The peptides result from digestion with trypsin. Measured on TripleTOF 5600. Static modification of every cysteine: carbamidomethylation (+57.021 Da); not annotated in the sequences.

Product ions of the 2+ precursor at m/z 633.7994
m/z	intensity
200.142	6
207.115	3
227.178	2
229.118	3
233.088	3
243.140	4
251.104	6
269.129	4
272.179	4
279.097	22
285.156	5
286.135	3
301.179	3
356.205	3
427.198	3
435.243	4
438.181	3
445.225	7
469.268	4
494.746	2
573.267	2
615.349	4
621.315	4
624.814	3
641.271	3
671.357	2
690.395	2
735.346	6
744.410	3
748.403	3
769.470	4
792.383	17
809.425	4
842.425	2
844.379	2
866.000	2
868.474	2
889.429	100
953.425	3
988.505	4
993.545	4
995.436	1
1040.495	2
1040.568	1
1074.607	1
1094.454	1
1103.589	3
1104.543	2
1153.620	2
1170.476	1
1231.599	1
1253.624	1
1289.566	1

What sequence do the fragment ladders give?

The precursor appears at m/z 633.7994 with charge 2+; its neutral mass is 1265.584 Da.

From the C-terminus, the y series, with water plus one proton (19.018) as its origin:
y 435.243: +416.225 = a gap that this step does not resolve
y 621.315: +186.072 = W
y 735.346: +114.031 = N
y 792.383: +57.037 = G
y 889.429: +97.046 = P
y 988.505: +99.076 = V
Taking the last y ion from MH+ leaves 278.09 = possibly D + Y, or M + M(+15.99) (order not shown)

b ladder, read from the N-terminal end, beginning with a proton (1.007):
b2 279.097: +278.090 = possibly D + Y, or F + M, or M + M(+15.99) (order not shown)
b 995.436: +716.339 = a gap that this step does not resolve
From the last b ion up to MH+ less water: 253.14 = possibly P + R (order not shown)

b 995.436 plus y 435.243 differs from the neutral mass plus two protons by 163.08 = Y

Combined: [278.090 Da]VPGNWY[253.14 Da]. These steps give only the mass of each gap.

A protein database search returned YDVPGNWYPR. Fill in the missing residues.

The gap of 278.090 is YD, calculated 278.090.
The gap of 253.14 is PR, calculated 253.154.
Its calculated mass is 1265.583 Da, and the precursor gives 1265.584.

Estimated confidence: very high
Peaks accounted for:
* 251.10 = a2
* 279.10 = b2
* 435.24 = y3
* 445.23 = y7++
* 494.75 = y8++
* 621.32 = y4
* 735.35 = y5
* 792.38 = y6
* 889.43 = y7
* 988.51 = y8
* 995.44 = b8